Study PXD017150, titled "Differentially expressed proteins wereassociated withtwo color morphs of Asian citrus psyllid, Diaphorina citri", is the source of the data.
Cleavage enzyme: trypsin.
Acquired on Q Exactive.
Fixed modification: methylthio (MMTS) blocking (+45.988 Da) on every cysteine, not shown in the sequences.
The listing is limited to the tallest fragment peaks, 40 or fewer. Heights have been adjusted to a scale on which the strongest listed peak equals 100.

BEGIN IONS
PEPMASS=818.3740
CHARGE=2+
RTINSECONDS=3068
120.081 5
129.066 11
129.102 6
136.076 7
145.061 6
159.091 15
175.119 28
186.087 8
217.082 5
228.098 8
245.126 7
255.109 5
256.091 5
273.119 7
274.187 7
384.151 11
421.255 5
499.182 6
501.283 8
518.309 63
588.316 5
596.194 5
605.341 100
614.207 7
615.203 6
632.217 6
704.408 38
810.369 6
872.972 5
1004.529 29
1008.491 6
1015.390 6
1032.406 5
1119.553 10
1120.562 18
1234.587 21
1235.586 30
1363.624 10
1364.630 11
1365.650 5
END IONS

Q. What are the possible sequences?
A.
* GAGSEDDWNVSPFVR, 99%

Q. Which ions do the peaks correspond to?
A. 175.119: y1, 274.187: y2, 421.255: y3, 518.309: y4, 605.341: y5, 704.408: y6, 1004.529: y8, 1119.553: y9, 1234.587: y10, 1363.624: y11, 129.066: b2, 186.087: b3, 273.119: b4, 632.217: b7, 501.283: y4-NH3, 588.316: y5-NH3, 255.109: b4-H2O, 384.151: b5-H2O, 499.182: b6-H2O, 614.207: b7-H2O, 245.126: a4, 145.061: int GS, 217.082: int SE, 120.081: Imm-F, 159.091: Imm-W, 1235.586: y10 isotope, 1364.630: y11 isotope